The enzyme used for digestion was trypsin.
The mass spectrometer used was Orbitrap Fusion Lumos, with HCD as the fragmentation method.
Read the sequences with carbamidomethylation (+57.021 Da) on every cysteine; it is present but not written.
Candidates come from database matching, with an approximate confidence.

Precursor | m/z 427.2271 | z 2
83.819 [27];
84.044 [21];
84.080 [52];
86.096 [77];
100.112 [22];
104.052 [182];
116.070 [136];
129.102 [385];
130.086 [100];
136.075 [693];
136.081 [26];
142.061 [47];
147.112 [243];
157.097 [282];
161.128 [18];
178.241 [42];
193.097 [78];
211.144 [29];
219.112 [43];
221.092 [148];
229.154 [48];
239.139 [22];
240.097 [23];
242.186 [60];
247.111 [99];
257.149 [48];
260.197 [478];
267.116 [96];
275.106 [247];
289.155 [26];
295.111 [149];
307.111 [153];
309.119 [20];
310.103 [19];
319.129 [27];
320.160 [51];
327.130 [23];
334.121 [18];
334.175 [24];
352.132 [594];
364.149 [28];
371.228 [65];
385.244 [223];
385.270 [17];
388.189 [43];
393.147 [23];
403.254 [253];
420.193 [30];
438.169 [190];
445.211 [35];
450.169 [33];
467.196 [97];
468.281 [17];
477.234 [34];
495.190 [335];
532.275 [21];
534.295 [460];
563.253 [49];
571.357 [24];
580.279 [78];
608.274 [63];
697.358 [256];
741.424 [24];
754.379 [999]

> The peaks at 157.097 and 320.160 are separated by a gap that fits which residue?
The spacing comes out at 163.063. That corresponds to tyrosine (Y), residue mass 163.063.

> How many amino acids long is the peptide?
Peptide length = 7 residues.

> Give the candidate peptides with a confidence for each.
VGYME(+14.02)LK
Certainty: 90%

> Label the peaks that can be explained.
754.379 is y_6; 136.075 is imm(Y); 352.132 is internal-GYM; 260.197 is y_2; 534.295 is y_4; 129.102 is a_2; 495.190 is internal-GYME(+14.02); 157.097 is b_2; 697.358 is y_5; 403.254 is y_3; 275.106 is internal-ME(+14.02); 147.112 is y_1; 385.244 is y_3-H2O; 438.169 is internal-YME(+14.02); 104.052 is imm(M); 295.111 is internal-YM; 221.092 is internal-GY; 130.086 is y_1-NH3; 247.111 is internal-ME(+14.02)-CO; 267.116 is internal-YM-CO; 193.097 is internal-GY-CO; 86.096 is imm(L/I); 242.186 is y_2-H2O; 84.080 is imm(K-NH3); 320.160 is b_3; 257.149 is internal-E(+14.02)L; 229.154 is internal-E(+14.02)L-CO; 388.189 is internal-ME(+14.02)L; 239.139 is internal-E(+14.02)L-H2O